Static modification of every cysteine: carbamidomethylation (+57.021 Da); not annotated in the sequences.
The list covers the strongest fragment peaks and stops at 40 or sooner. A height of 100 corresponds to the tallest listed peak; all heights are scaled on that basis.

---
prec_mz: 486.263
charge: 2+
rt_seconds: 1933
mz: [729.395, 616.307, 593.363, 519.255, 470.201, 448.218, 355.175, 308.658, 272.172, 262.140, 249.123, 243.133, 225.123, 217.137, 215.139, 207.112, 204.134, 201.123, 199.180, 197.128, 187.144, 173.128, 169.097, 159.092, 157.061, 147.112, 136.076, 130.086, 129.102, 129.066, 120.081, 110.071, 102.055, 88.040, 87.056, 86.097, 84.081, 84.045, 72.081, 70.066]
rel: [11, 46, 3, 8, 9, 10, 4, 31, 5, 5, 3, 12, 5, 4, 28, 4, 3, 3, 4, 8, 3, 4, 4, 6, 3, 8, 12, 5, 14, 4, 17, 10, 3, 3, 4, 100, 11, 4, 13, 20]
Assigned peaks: y1 +K at 147.112, y2 +D at 262.140, y3 +W at 448.218, y4 +A at 519.255, y5 +P at 616.307, y5^2 at 308.658, y6 +L at 729.395, b2 +EI at 243.133, y1-H2O at 129.102, y1-NH3 at 130.086, b2-H2O at 225.123, a1 at 102.055, a2 at 215.139, internal-PA at 169.097, internal-PAW at 355.175, internal-PAWD at 470.201, immonium P at 70.066, immonium E-H2O at 84.045, immonium K-NH3 at 84.081, immonium L/I at 86.097, immonium D at 88.040, immonium W at 159.092
Sequence: EILPAWDK (prob. 99%)
Elemental formula: C46H70N10O13 | Share of listed intensity explained: 77% | Bonds covered: 6 of 7 | Protein match: COP9 signalosome complex subunit 4 (NEZAVI_LOCUS14293, A0A9P0HRG3) | Order not fixed by the main ion series: E1-I2

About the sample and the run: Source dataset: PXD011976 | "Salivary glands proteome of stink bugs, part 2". In terms of species, the sample is from Nezara viridula. The sample: material: salivary glands; sex and stage: mature female; extract: soluble protein extract, trypsin digest. The proteins had been digested by trypsin. Run on Q Exactive Plus.